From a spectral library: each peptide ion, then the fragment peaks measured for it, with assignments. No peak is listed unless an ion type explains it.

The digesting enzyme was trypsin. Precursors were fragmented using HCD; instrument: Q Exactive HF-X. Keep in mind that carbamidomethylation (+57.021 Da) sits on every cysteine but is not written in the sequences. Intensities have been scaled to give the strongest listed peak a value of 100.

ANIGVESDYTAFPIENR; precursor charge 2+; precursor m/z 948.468
- mz 628.350 abund 100 = y(5)
- mz 186.090 abund 59 = b(2)
- mz 939.461 abund 42 = precursor-H2O^2
- mz 1441.678 abund 39 = y(12)
- mz 775.420 abund 34 = y(6)
- mz 1312.636 abund 32 = y(11)
- mz 356.195 abund 24 = b(4)
- mz 846.459 abund 23 = y(7)
- mz 175.121 abund 22 = y(1)
- mz 1110.574 abund 21 = y(9)
- mz 289.166 abund 17 = y(2)
- mz 1597.772 abund 17 = y(14)
- mz 1225.602 abund 14 = y(10)
- mz 339.171 abund 13 = b(4)-NH3
- mz 438.241 abund 13 = b(5)-NH3
- mz 427.274 abund 11 = a(5)
- mz 418.210 abund 10 = y(3)
- mz 455.272 abund 10 = b(5)
- mz 299.175 abund 10 = b(3)
- mz 712.340 abund 9 = y(12)-H2O^2
Reliability: 90%

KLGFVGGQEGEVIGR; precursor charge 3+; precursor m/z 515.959
- mz 630.366 abund 100 = y(6)
- mz 444.299 abund 81 = y(4)
- mz 345.229 abund 75 = y(3)
- mz 232.144 abund 54 = y(2)
- mz 759.410 abund 41 = y(7)
- mz 573.344 abund 33 = y(5)
- mz 102.057 abund 33 = imm(E)
- mz 787.457 abund 29 = b(8)
- mz 545.352 abund 27 = b(5)
- mz 659.397 abund 19 = b(7)
- mz 446.284 abund 16 = b(4)
- mz 175.122 abund 15 = y(1)
- mz 187.074 abund 14 = internal-EG
- mz 602.374 abund 14 = b(6)
- mz 741.398 abund 13 = y(7)-H2O
- mz 101.073 abund 13 = imm(Q)
- mz 120.083 abund 11 = imm(F)
- mz 243.112 abund 11 = internal-GGQ
- mz 186.090 abund 10 = internal-GQ
- mz 1102.570 abund 10 = b(11)
- mz 215.117 abund 9 = y(2)-NH3
- mz 286.143 abund 8 = internal-GEV
- mz 612.354 abund 8 = y(6)-H2O
- mz 115.052 abund 7 = internal-GG
- mz 435.234 abund 7 = y(8)-H2O^2
- mz 973.515 abund 6 = b(10)
- mz 318.185 abund 6 = internal-LGF
- mz 328.202 abund 6 = y(3)-NH3
- mz 555.334 abund 6 = y(5)-H2O
- mz 418.287 abund 5 = a(4)
- mz 159.079 abund 5 = internal-EG-CO
- mz 372.157 abund 5 = internal-GGQE
- mz 205.100 abund 5 = internal-GF
- mz 304.170 abund 5 = internal-GFV
- mz 169.063 abund 4 = internal-EG-H2O
- mz 770.431 abund 4 = b(8)-NH3
- mz 158.094 abund 4 = y(1)-NH3
- mz 258.112 abund 4 = internal-QE
- mz 458.751 abund 4 = b(9)^2
- mz 1001.510 abund 4 = y(10)
- mz 301.691 abund 4 = b(6)^2
- mz 342.183 abund 4 = internal-VGGQ
- mz 299.212 abund 3 = b(3)
- mz 870.444 abund 3 = y(8)-NH3
- mz 242.190 abund 3 = b(2)
Reliability: 99%

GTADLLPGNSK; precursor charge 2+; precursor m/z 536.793
- mz 502.269 abund 100 = y(5)
- mz 615.356 abund 26 = y(6)
- mz 129.104 abund 25 = y(1)-H2O
- mz 147.115 abund 19 = y(1)
- mz 843.468 abund 18 = y(8)
- mz 159.079 abund 17 = b(2)
- mz 212.106 abund 15 = b(3)-H2O
- mz 300.158 abund 13 = internal-ADL
- mz 141.068 abund 11 = b(2)-H2O
- mz 131.083 abund 10 = a(2)
- mz 728.436 abund 9 = y(7)
- mz 345.145 abund 9 = b(4)
- mz 484.254 abund 9 = y(5)-H2O
- mz 914.499 abund 8 = y(9)
- mz 458.230 abund 7 = b(5)
- mz 440.219 abund 7 = b(5)-H2O
- mz 130.088 abund 6 = y(1)-NH3
- mz 327.135 abund 6 = b(4)-H2O
Reliability: 99%